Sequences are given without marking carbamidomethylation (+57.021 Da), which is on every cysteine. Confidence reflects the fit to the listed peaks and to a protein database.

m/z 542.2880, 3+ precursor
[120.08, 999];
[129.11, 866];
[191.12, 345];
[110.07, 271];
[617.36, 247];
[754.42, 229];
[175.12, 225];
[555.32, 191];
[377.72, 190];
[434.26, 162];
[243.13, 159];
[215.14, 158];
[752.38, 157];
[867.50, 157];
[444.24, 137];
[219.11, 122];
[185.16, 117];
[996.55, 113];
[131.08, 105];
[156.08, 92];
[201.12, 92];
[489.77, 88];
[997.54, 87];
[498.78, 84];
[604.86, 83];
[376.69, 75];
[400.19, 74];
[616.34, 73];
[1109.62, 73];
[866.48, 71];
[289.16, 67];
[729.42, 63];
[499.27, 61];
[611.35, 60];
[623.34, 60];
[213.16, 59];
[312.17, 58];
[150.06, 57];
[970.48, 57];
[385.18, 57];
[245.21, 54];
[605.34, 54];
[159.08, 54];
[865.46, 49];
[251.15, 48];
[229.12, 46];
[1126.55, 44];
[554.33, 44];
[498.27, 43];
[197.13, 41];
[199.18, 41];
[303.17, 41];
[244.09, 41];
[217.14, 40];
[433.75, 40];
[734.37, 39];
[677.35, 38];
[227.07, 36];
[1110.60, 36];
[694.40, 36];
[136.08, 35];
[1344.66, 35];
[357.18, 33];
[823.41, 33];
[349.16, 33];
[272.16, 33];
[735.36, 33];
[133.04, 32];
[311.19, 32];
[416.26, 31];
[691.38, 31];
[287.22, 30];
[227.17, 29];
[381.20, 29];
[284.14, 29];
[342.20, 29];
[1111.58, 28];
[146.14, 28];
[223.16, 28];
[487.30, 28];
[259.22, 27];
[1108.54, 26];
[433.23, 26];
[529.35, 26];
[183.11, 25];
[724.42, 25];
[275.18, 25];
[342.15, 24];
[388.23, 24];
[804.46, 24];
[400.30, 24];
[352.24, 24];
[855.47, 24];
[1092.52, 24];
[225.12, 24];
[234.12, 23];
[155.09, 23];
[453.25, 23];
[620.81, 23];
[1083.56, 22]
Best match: SALLENMHIEQLAR (highly likely, 90%)
Modified residues: none
Error: +1.2 ppm
Matched intensity: 14%
Bonds covered: 10 of 13
Observed mass: 1623.842 Da
Ion assignments: 110.07 [imm(H)] | 131.08 [a2] | 159.08 [b2] | 175.12 [y1] | 272.16 [b3] | 433.75 [y7²⁺] | 487.30 [y4] | 499.27 [y8²⁺] | 616.34 [y5] | 620.81 [y10²⁺] | 677.35 [y11²⁺] | 729.42 [y6] | 866.48 [y7] | 997.54 [y8] | 1111.58 [y9]

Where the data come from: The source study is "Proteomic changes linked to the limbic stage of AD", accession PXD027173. In terms of species, the sample is from Homo sapiens. Experimental condition: material: brain tissue, entorhinal cortex; clinical group: Alzheimer's disease (Braak stage III-IV); extract: NAS-d3 chemical acetylation, unenriched peptides (global proteome and acetylome). The peptides result from digestion with trypsin. Precursors were fragmented using HCD; instrument: Q Exactive HF.